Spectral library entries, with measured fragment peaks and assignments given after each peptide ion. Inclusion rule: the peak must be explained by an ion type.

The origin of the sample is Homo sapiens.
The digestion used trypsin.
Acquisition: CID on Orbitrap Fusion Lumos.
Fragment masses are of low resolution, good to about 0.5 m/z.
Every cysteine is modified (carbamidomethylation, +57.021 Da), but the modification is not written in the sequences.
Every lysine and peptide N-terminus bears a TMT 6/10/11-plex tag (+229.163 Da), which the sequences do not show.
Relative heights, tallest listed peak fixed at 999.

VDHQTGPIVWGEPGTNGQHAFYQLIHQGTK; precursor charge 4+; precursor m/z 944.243
```text
444.2; 88 b2
534.2; 80 y3
539.4; 274 b8^2+
581.4; 79 b3
588.9; 346 b9^2+
662.4; 108 y4
681.8; 169 b10^2+
709.4; 59 b4
710.5; 185 b11^2+ or y17^3+
742.9; 551 y18^3+
767.8; 101 y11^2+
775.1; 460 b12^2+
799.4; 145 y5
804.9; 56 y20^3+
867.1; 225 y21^3+ or b6
900.5; 55 y13^2+
929.2; 66 y14^2+
986.3; 64 y15^2+
1077.6; 57 b8
1113.7; 999 y18^2+
1120.8; 49 b19^2+
1176.6; 104 b9
1206.8; 515 y20^2+
1299.9; 398 y21^2+
1349.3; 126 y22^2+
1488.5; 108 b25^2+
1548.8; 154 b12
1549.7; 139 b12 13C
```
Est. probability: 0.99

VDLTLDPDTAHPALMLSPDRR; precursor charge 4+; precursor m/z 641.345
```text
329.2; 15 b1
444.3; 52 b2
553.8; 137 y15-H2O^3+
557.4; 62 b3
558.3; 19 b3 13C
559.9; 999 y15^3+
578.6; 121 y10^2+
598.3; 135 y16^3+
626.9; 20 b10-H2O^2+
658.4; 127 b4
659.4; 42 b4 13C
682.6; 65 y12^2+
724.1; 49 y13-H2O^2+
733.1; 103 y13^2+
771.5; 64 b5
772.4; 26 b5 13C
790.6; 87 y14^2+
838.8; 165 y15^2+
886.5; 274 b6
887.5; 190 b6 13C
896.7; 96 y16^2+
```
Est. probability: 0.99